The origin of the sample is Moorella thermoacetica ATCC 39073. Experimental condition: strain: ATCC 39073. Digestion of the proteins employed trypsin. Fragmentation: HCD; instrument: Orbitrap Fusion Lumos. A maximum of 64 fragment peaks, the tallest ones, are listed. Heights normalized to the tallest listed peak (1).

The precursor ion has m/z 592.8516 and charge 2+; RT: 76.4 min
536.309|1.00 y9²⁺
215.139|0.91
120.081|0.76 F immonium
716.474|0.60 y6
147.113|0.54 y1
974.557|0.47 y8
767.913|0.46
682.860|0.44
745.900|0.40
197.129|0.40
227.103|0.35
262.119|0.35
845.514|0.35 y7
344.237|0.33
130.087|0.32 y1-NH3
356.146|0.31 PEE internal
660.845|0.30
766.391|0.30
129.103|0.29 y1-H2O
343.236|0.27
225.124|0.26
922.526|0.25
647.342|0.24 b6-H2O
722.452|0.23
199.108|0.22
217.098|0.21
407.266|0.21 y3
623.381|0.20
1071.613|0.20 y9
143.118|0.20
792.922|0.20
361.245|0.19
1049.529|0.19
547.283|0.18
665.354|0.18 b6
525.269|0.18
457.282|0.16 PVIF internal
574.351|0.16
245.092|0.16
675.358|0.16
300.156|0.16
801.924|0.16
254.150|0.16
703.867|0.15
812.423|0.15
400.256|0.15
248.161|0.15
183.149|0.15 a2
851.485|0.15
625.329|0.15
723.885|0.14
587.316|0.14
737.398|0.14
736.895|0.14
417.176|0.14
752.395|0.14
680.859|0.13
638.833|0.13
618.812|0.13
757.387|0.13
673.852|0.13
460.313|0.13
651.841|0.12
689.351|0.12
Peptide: LPEEPVIFIK
Estimated probability: 50%
Close rivals: LPEEPVLFIK, probability 50%
The sequence fits with Ile and with Leu.
Observed mass: 1183.689 Da